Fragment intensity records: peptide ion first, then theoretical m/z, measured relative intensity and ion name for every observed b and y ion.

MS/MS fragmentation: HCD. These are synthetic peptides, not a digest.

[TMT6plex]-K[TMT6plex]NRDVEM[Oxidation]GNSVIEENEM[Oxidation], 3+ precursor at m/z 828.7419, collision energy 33
852.959/999 <b11^2>
166.053/719 <y1>
909.501/639 <b12^2>
803.425/579 <b10^2>
974.022/430 <b13^2>
1038.543/240 <b14^2>
295.096/210 <y2>
759.909/200 <b9^2>
486.803/190 <b4^2>
1095.565/170 <b15^2>
409.139/160 <y3>
600.859/120 <b6^2>
1160.086/100 <b16^2>
972.599/70 <b4>
667.224/40 <y5>
674.376/40 <b7^2>
538.181/30 <y4>
702.887/30 <b8^2>
429.290/20 <b3^2>
294.218/10 <b1^2>

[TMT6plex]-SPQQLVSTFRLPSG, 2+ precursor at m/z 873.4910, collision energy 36
317.202/999 <b1>
1429.780/709 <y13>
864.457/639 <y8>
687.391/549 <b10^2>
783.456/360 <b5>
260.124/350 <y3>
882.525/350 <b6>
963.526/320 <y9>
670.372/310 <b4>
1204.668/200 <y11>
1076.610/180 <y10>
542.314/160 <b3>
969.557/110 <b7>
676.378/90 <y6>
715.394/90 <y13^2>
529.309/80 <y5>
743.933/80 <b11^2>
777.425/80 <y7>
1332.727/60 <y12>
373.208/50 <y4>
835.975/50 <b13^2>
1070.604/50 <b8>

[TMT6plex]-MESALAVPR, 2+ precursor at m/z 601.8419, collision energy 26
931.512/999 <b7>
832.444/799 <b6>
713.430/360 <y7>
842.473/360 <y8>
272.172/340 <y2>
490.253/340 <b2>
761.406/340 <b5>
361.211/240 <b1>
175.119/210 <y1>
648.322/180 <b4>
555.361/80 <y5>
577.285/80 <b3>
442.277/70 <y4>
371.240/60 <y3>
626.398/60 <y6>